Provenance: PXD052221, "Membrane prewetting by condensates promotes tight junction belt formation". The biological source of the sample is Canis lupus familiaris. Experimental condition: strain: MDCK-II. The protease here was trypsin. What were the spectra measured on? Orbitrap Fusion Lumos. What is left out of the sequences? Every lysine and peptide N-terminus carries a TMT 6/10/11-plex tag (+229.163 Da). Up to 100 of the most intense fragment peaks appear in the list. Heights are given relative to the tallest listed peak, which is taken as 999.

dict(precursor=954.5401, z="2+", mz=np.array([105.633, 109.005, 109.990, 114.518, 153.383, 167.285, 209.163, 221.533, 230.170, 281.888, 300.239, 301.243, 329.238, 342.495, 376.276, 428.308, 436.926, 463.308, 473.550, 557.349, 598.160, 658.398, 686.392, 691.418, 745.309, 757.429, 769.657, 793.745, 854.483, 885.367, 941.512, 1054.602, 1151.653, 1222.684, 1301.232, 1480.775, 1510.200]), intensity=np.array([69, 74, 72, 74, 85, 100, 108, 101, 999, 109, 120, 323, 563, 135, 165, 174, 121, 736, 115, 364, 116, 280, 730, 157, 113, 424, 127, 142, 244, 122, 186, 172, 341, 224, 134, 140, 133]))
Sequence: unidentified
Neutral mass: 1907.066 Da